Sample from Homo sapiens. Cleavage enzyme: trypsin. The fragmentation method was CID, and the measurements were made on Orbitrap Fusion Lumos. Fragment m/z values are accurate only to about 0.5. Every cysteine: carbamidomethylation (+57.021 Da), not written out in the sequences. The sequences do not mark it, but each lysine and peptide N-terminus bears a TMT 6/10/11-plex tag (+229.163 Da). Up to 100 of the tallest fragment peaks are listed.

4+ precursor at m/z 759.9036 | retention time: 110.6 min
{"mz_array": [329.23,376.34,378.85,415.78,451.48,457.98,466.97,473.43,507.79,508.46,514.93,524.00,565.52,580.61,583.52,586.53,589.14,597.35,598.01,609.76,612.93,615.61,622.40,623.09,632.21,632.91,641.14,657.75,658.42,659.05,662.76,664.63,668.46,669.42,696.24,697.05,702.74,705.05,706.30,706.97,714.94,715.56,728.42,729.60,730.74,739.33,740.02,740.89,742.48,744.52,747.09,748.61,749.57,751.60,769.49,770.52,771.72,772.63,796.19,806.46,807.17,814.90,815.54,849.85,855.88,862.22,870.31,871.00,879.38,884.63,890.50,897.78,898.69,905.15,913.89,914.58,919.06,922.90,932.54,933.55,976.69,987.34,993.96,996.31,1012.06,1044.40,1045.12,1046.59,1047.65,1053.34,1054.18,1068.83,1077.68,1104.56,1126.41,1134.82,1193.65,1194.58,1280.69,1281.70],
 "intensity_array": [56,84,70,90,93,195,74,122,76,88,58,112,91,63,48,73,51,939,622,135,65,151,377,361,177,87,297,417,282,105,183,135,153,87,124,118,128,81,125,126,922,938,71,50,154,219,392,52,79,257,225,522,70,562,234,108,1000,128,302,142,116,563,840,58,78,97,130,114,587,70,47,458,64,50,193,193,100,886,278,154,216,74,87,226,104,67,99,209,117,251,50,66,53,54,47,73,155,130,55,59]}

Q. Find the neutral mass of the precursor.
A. Applying (m/z − 1.00728) × 4 yields 3035.585 Da.

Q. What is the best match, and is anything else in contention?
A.
1) VGPNATYNFSQSLNANDLANSRPK, 99%

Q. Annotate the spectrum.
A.
- 329.23: b1
- 376.34: y1
- 451.48: y6^2
- 473.43: y2
- 565.52: y8^2
- 586.53: y14^3
- 597.35: b4
- 615.61: y15^3
- 622.40: y9^2
- 664.63: y16^3
- 668.46: b5
- 669.42: b5 M+1
- 702.74: y17^3
- 714.94: y11^2
- 748.61: b12^2
- 769.49: b6
- 770.52: b6 M+1
- 771.72: y12^2
- 796.19: b13-H2O^2
- 814.90: y13^2
- 862.22: b14^2
- 879.38: y14^2
- 897.78: b15^2
- 922.90: y15^2
- 932.54: b7
- 933.55: b7 M+1
- 996.31: y16^2
- 1012.06: b17^2
- 1046.59: b8
- 1047.65: b8 M+1
- 1053.34: y17^2
- 1068.83: b18^2
- 1134.82: y18^2
- 1193.65: b9
- 1194.58: b9 M+1
- 1280.69: b10

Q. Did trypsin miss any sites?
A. The peptide contains none.

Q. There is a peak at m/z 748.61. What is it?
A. m/z 748.61 is identified as b12^2, representing the first 12 residues (VGPNATYNFSQS), charge 2+.

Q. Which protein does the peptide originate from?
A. Melanoma-associated antigen D1 (MAGED1, Q9Y5V3), residues 155 to 178.